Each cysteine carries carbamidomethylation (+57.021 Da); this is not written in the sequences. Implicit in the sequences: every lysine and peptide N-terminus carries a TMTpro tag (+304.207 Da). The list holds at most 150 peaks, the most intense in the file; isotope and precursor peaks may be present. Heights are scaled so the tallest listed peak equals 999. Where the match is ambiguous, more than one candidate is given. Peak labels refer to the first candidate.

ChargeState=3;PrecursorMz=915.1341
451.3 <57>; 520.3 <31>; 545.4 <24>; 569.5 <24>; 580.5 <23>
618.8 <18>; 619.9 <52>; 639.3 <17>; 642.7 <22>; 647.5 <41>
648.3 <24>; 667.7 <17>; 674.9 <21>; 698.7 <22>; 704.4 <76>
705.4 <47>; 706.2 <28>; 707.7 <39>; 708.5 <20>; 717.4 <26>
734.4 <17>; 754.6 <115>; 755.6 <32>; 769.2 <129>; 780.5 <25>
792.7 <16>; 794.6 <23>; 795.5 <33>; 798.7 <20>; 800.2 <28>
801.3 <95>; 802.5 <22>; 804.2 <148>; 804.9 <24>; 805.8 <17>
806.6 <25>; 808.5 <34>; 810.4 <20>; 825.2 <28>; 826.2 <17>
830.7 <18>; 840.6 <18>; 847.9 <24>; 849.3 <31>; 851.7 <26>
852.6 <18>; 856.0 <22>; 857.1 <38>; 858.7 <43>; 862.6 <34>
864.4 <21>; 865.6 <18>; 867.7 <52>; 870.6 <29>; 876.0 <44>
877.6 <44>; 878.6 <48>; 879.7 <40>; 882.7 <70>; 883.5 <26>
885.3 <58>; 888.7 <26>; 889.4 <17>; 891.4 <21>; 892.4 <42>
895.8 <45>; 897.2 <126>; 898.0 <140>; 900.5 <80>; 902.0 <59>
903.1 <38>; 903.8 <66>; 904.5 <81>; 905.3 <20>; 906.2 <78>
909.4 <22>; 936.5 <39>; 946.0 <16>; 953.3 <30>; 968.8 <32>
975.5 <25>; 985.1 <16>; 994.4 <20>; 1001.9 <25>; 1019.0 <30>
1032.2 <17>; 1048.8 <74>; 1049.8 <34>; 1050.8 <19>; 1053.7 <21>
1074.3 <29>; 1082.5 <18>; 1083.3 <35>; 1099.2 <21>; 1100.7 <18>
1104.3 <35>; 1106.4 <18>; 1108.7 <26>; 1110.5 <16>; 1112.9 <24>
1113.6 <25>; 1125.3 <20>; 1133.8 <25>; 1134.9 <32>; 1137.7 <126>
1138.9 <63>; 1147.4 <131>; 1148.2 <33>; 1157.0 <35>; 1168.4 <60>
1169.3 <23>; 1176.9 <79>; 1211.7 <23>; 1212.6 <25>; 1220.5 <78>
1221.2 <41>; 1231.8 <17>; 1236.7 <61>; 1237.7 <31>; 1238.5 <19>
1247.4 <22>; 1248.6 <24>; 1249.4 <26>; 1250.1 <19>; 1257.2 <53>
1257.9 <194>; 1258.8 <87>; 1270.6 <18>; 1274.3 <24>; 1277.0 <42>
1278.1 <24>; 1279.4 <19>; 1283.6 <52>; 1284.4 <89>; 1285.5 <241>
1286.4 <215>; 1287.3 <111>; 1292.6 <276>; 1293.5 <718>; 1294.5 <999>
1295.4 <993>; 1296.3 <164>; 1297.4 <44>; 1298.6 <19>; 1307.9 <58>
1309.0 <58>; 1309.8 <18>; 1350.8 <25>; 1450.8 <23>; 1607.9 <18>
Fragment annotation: 451.3 -> y1, 580.5 -> y2, 1137.7 -> y8, 1293.5 -> y9, 754.6 -> y11(2+), 904.5 -> y14(2+), 520.3 -> b2, 808.5 -> b4, 1236.7 -> b8, 1450.8 -> b10, 804.2 -> b11(2+), 1147.4 -> b18(2+), 1138.9 -> y8 iso1, 1237.7 -> b8 iso1
Ranking:
1. SQQCQGNELTRPSASSQEK [99%]
Mods: only the fixed ones
Formula: C99[13C]14H189N31[15N]4O41S
Error: -1.7 ppm
Explained intensity: 18%
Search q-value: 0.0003
Source protein: Transcription termination factor 2 (TTF2, Q9UNY4)
Residues: 221-239

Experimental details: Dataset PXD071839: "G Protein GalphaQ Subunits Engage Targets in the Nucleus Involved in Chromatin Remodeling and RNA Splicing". Taxon: Homo sapiens. The sample: strain: HEK293A; material: cells; extract: streptavidin pulldown of biotinylated proteins; multiplexed conditions: Galphaq(Q209L)-TurboID, Galphaq(wild type)-TurboID, TurboID-CaaX control. The peptides come from proteins digested with trypsin. MS instrument: Orbitrap Fusion | fragmentation: CID. The fragment scans are low resolution (about ±0.5 m/z).